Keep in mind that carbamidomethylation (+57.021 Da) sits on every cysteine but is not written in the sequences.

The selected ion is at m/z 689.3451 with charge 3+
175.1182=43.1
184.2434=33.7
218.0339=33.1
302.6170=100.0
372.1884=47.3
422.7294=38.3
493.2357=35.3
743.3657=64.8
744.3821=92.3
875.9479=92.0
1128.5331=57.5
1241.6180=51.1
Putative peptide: DSIPANNLLHTFPEGDVAR (fairly confident, 90%)
Modified residues: none; Chemical formula: C90H140N26O30; Calculated monoisotopic mass: 2065.0229 Da; Mass error: -4.5 ppm; Bonds covered: 5 of 18; From protein: Uncharacterized protein (ASPBRDRAFT_31896, A0A1L9UED0); Position in protein: 246-264; Precursor neutral mass: 2065.013 Da; Order not fixed by the main ion series: D1-I3, P4-L8, H10-F12, P13-A18
Annotated peaks:
175.1182=43.1 y1
184.2434=33.7 none
218.0339=33.1 none
302.6170=100.0 none
372.1884=47.3 y7++
422.7294=38.3 none
493.2357=35.3 none
743.3657=64.8 y7
744.3821=92.3 none
875.9479=92.0 y16++
1128.5331=57.5 y10
1241.6180=51.1 y11

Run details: The biological source of the sample is Aspergillus brasiliensis CBS 101740. Sample details: strain: CBS 101740; material: conidia; treatment: pulsed light; dose: 1.24 J/cm2. Digest: trypsin. The mass spectrometer was Q Exactive HF.